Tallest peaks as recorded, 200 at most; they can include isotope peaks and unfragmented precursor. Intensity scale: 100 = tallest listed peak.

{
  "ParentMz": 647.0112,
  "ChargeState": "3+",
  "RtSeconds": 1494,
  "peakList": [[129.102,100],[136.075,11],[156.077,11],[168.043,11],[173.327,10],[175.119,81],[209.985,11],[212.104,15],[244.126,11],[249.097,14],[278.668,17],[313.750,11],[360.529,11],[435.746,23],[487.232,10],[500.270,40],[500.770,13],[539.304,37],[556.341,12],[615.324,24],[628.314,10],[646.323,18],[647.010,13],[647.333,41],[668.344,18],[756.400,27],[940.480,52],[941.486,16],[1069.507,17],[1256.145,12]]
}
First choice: SNREKPLDEGKEPQRR
Conf.: probable, 90%
Modifications: none
Chemical formula: C79H135N29O28
Error: +4.4 ppm
Matched intensity: 53%
Explained peaks:
y1	175.119
y4^2	278.668
y7^2	435.746
b4	487.232
y8^2	500.270
y8^2 M+1	500.770
y4-17	539.304
y4	556.341
b5	615.324
p^3	647.010
y5-17	668.344
b8	940.480
b8 M+1	941.486
b9	1069.507

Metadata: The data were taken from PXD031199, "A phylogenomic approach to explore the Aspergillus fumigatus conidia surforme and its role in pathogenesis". Recorded for this sample: material: conidial surface peptides (trypsin shaving); medium: potato dextrose agar. Proteins were subjected to digestion with trypsin. The peptides were measured on Q Exactive HF.